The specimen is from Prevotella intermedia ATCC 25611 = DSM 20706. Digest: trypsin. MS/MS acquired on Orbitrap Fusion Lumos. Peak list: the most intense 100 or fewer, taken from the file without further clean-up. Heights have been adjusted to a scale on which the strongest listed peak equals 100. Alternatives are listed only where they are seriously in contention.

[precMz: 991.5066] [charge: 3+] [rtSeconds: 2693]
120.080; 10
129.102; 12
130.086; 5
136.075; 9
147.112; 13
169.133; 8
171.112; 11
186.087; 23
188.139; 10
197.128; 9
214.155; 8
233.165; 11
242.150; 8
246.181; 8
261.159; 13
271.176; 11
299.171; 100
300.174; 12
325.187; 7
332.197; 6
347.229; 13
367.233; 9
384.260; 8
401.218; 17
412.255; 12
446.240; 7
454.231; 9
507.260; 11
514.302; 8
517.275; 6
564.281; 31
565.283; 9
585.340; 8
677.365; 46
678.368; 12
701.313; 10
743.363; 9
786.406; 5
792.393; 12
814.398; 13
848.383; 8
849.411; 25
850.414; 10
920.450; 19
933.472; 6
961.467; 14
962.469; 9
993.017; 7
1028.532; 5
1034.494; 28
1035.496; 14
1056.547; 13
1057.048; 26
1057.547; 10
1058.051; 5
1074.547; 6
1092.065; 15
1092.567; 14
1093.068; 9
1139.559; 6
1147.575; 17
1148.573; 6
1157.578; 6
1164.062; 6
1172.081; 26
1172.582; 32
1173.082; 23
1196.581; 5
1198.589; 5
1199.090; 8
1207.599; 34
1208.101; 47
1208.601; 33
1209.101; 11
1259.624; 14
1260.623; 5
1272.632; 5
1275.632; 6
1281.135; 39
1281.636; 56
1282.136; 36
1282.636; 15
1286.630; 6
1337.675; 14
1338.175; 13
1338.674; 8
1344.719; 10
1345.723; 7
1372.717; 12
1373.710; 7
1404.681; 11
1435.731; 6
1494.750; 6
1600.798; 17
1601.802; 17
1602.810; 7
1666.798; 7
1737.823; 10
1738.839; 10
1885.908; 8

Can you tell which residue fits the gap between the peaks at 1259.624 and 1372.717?
The two peaks differ by 113.093; this matches leucine or isoleucine (L/I), residue mass 113.084.

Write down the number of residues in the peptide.
Number of residues: 28.

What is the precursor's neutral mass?
The value is 2971.498 Da, the product of (m/z − 1.00728) and 3.

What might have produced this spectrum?
* IGQLFAC(cam)AGANRIPVEQLNAGDIGC(cam)TVK, probability 0.99

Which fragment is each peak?
ion	m/z
b3	299.171
y24(2+) M+1	1281.636
y23(2+) M+1	1208.101
y6	677.365
y24(2+)	1281.135
y24(2+) M+2	1282.136
y23(2+)	1207.599
y23(2+) M+2	1208.601
y22(2+) M+1	1172.582
y5	564.281
y10	1034.494
y20(2+) M+1	1057.048
y22(2+)	1172.081
y8	849.411
internal GQ	186.087
y22(2+) M+2	1173.082
y9	920.450
y15 M+1	1601.802
y15	1600.798
y11	1147.575
y24(2+) M+3	1282.636
y21(2+)	1092.065
y25(2+)	1337.675
y21(2+) M+1	1092.567
b12	1259.624
y10 M+1	1035.496
y1	147.112
y25(2+) M+1	1338.175
internal LF	261.159
y20(2+)	1056.547
y3	347.229
b3 M+1	300.174
b4	412.255
b13	1372.717
y6 M+1	678.368
y1-18	129.102
y7	792.393
b2	171.112
y23(2+) M+3	1209.101
y4	507.260
a3	271.176
y13	1404.681
internal LF-28	233.165
y8 M+1	850.414
y20(2+) M+2	1057.547
a13	1344.719
immonium F	120.080
y21(2+) M+2	1093.068
internal PV	197.128
y5 M+1	565.283
internal PVEQ	454.231
y23-18(2+) M+1	1199.090
y2	246.181
internal QL-28	214.155
a4	384.260
y25(2+) M+2	1338.674
internal QL	242.150
internal PV-28	169.133
internal GQLF	446.240
y15 M+2	1602.810
a13 M+1	1345.723
b13 M+1	1373.710
y12	1275.632
internal LFA	332.197
y11 M+1	1148.573
b12 M+1	1260.623
y23-18(2+)	1198.589
y20(2+) M+3	1058.051
y1-17	130.086

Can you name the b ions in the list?
b2, b3, b4, b12 and b13.

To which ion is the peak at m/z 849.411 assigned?
m/z 849.411 represents y8, namely the last 8 residues (GDIGCTVK), charge 1+.